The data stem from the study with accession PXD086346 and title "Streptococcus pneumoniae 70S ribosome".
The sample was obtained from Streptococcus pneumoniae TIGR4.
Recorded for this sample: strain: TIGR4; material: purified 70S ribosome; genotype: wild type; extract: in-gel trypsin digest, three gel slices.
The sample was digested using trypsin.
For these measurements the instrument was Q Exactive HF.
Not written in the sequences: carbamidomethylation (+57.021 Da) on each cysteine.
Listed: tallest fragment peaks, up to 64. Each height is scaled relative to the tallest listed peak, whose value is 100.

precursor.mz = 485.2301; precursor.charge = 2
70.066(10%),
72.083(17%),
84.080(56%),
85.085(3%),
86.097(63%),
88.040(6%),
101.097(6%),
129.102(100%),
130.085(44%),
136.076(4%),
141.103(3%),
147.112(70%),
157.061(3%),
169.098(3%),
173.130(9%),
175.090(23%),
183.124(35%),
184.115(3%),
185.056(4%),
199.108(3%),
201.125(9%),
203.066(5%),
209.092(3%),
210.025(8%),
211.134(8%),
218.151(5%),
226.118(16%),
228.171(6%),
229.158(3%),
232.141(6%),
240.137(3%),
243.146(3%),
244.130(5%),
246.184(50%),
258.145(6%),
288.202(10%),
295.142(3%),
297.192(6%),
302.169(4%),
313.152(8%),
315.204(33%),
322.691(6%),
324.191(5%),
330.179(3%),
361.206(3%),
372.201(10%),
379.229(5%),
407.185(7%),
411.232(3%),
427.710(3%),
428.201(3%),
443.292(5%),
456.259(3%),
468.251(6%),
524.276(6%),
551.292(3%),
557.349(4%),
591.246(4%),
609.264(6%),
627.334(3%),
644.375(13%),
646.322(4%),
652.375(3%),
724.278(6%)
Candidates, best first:
1. DSDKYDVK (very high)
Error: +0.6 ppm; Bonds covered: 7 of 7; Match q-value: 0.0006; From protein: ABC transporter, substrate-binding protein (SP_0148, A0A0H2UN58); Location: 73-80; Order not fixed by the main ion series: none
Fragment matches:
72.08	Imm-V
84.08	Imm-K-NH3
85.09	Imm-K-NH3 isotope
88.04	a1
129.10	y1-H2O
130.09	y1-NH3
136.08	Imm-Y
147.11	y1
185.06	b2-H2O
203.07	b2
228.17	y2-H2O
229.16	y2-NH3
246.18	y2
361.21	y3
427.71	y7²⁺
524.28	y4
591.25	b5-H2O
652.38	y5
724.28	b6